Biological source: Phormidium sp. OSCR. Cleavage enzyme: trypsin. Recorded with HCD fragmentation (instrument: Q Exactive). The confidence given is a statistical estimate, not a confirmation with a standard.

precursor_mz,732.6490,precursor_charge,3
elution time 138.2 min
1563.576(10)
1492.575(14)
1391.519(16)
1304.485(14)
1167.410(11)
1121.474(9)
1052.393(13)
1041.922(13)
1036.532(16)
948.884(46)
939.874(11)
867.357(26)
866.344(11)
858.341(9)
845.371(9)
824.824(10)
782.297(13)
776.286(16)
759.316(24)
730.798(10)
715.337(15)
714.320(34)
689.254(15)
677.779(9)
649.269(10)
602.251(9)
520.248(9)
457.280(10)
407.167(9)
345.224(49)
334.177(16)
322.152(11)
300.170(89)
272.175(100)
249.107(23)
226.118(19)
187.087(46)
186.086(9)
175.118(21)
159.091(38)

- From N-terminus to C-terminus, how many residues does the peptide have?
  19 residues in total.

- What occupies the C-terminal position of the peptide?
  Glutamate (E).

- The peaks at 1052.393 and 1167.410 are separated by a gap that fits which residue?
  Taking the difference yields 115.017, in agreement with aspartate (D), residue mass 115.027.

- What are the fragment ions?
  249.107 y2; 689.254 y6; 776.286 y7; 1052.393 y9; 1167.410 y10; 1304.485 y11; 1391.519 y12; 1492.575 y13; 1563.576 y14; 782.297 y14^2+; 867.357 y16^2+; 948.884 y17^2+; 1041.922 y18^2+; 300.170 b2; 520.248 b4; 858.341 y16-18^2+; 939.874 y17-18^2+; 272.175 a2; 334.177 int(YGI); 407.167 int(WYG); 159.091 Imm-W

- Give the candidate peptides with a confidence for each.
  IWYGIATSHDFESHDGMTE
Confidence: 0.99